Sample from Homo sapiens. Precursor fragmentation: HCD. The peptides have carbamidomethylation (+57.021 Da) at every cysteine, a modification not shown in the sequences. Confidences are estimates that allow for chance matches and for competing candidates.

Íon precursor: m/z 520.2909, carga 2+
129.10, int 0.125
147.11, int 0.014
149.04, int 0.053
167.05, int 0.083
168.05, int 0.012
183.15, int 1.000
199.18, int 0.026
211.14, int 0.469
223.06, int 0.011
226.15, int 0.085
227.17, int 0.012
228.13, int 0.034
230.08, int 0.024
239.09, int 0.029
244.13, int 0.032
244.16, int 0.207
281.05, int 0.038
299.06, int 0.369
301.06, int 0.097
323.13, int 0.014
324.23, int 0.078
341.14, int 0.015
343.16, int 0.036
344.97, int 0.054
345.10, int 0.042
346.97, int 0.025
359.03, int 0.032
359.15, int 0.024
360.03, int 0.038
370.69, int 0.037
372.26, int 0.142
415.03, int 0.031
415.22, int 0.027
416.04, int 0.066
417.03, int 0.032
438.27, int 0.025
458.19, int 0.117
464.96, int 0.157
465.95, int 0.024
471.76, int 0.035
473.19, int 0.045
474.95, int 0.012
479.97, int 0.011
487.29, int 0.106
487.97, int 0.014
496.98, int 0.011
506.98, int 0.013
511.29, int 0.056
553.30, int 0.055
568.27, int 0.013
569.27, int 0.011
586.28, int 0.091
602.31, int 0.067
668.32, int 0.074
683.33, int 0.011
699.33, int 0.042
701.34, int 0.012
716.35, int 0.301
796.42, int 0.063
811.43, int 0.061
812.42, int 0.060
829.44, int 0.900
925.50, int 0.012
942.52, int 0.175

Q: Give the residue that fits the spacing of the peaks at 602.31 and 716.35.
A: The interval measures 114.04 and matches asparagine (N), residue mass 114.04.

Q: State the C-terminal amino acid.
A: K, that is, lysine.

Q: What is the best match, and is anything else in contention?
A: PILNDDKPK [very high]

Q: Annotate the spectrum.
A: 183.15: a2, 829.44: y7, 211.14: b2, 716.35: y6, 244.16: y2, 942.52: y8, 372.26: y3, 129.10: y1-H2O, 458.19: internal LNDD, 487.29: y4, 226.15: y2-H2O, 324.23: b3, 668.32: b6, 602.31: y5, 796.42: b7, 811.43: y7-H2O, 511.29: precursor-H2O^2, 553.30: b5, 473.19: internal NDDK, 699.33: y6-NH3, 345.10: internal NDD, 343.16: internal LND, 471.76: y8^2, 228.13: internal LN, 244.13: internal DK, 415.22: y7^2, 199.18: internal IL-CO, 438.27: b4, 230.08: internal ND, 359.15: internal DDK, 147.11: y1, 227.17: internal IL

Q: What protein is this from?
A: Acetyl-coenzyme A thioesterase (ACOT12, Q8WYK0), residues 441 to 449.